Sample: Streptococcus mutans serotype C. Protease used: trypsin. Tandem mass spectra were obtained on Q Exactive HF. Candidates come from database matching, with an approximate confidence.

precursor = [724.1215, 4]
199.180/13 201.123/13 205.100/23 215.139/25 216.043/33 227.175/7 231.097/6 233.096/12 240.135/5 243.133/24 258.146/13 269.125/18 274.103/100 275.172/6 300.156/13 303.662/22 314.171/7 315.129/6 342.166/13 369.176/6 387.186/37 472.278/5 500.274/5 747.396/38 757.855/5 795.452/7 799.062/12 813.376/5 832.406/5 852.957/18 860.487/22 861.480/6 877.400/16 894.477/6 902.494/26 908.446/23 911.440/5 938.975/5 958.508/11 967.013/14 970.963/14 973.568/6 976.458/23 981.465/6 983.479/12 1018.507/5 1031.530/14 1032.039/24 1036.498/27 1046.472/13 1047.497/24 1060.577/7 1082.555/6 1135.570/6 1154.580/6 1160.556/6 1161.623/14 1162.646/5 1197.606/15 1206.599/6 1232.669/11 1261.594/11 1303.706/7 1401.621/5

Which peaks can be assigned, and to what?
y2 +QK = 275.172, y6 = 747.396, y7 +L = 860.487, y8 +L = 973.568, y11 +ATS = 1232.669, y12 +A = 1303.706, y15++ +TGK = 795.452, y16++ +D = 852.957, y17++ +V = 902.494, y18++ +E = 967.013, y19++ +E = 1031.530, y23++ = 1197.606, b3 +SGE = 274.103, b4 +L = 387.186, b5 +L = 500.274, b9 = 832.406, y2-NH3 = 258.146, y18-NH3++ = 958.508, b4-H2O = 369.176, b19-H2O++ = 908.446, a5 = 472.278, int LL-CO = 199.180, int LS = 201.123, int LT = 215.139, int LL = 227.175, int TE = 231.097, int EL = 243.133, int GEL = 300.156, y19++ 13C = 1032.039

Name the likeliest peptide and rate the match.
SGELLSGSTEEVDTGKAATSLLTNKEQK [99%]